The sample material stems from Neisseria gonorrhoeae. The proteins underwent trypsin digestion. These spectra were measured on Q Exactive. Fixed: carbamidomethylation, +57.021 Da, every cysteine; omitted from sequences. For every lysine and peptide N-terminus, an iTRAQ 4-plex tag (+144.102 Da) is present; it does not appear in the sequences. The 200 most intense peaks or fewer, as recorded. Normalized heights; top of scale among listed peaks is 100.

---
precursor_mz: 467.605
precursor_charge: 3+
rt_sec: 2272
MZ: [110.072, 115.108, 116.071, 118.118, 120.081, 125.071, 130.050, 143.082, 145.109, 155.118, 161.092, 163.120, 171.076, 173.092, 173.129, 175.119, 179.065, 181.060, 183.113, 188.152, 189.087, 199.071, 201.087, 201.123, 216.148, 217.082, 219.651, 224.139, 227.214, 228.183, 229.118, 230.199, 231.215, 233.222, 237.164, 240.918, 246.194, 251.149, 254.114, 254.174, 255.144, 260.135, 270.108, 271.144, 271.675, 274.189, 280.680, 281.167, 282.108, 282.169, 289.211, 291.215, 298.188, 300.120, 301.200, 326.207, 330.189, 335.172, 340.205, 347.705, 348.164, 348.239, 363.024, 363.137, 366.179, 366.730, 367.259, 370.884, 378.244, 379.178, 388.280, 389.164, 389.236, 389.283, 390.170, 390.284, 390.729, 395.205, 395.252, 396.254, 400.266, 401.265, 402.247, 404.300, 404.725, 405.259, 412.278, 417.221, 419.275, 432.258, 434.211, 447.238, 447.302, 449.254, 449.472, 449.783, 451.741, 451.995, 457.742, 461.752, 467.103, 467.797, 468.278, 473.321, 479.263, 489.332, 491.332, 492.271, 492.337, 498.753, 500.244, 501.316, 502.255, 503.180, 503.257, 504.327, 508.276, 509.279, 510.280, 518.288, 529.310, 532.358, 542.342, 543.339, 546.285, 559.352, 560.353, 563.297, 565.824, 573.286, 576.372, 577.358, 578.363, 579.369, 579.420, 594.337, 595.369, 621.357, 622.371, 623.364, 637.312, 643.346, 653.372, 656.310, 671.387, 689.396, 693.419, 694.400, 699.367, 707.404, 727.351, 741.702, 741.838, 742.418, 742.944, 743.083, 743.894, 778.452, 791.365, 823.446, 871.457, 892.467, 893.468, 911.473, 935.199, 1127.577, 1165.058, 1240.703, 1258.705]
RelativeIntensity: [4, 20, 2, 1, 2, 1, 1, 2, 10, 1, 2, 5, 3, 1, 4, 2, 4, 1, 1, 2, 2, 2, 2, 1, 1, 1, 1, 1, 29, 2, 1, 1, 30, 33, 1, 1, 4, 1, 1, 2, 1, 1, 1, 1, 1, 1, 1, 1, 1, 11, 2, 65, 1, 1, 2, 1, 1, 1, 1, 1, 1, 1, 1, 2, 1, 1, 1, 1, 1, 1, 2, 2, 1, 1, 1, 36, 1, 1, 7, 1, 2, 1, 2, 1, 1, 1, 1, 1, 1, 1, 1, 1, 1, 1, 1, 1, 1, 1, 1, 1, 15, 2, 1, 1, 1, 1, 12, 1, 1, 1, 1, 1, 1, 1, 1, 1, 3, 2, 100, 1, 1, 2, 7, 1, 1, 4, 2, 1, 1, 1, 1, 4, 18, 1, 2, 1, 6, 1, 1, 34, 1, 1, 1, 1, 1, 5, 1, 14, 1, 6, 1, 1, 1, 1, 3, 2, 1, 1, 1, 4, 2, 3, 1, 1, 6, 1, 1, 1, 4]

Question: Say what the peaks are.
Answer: 291.215 [y1]; 390.284 [y2]; 491.332 [y3]; 578.363 [y4]; 707.404 [y5]; 282.169 [b1]; 395.252 [b2]; 510.280 [b3]; 623.364 [b4]; 694.400 [b5]; 347.705 [b5²⁺]; 823.446 [b6]; 274.189 [y1-NH3]; 473.321 [y3-H2O]; 237.164 [y3-H2O²⁺]; 560.353 [y4-H2O]; 280.680 [y4-H2O²⁺]; 689.396 [y5-H2O]; 492.271 [b3-H2O]; 892.467 [b7-H2O]; 254.174 [a1]; 367.259 [a2]; 595.369 [a4]; 161.092 [internal-ST-CO]; 171.076 [internal-ST-H2O]; 173.092 [internal-AE-CO]; 173.129 [internal-TV-CO]; 183.113 [internal-TV-H2O]; 189.087 [internal-ST]; 199.071 [internal-ES-H2O]; 201.087 [internal-AE]; 201.123 [internal-TV]; 217.082 [internal-ES]; 229.118 [internal-LD]; 389.164 [internal-AEST]; 110.072 [imm H]; 145.109 [whole tag]; 115.108 [reporter ion]; 390.170 [internal-AEST isotope]; 396.254 [b2 isotope]; 492.337 [y3 isotope]; 579.369 [y4 isotope]; 893.468 [b7-H2O isotope]

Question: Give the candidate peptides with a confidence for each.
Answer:
1. HLDLAESTVK - 0.99

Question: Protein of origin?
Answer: NarL/NarP (vraR, A0A1D3H4Q2), residues 176 to 185; it is shared, with other genes numbering 1.

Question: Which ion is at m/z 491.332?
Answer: m/z 491.332 corresponds to y3, i.e. the last 3 residues (TVK), charge 1+.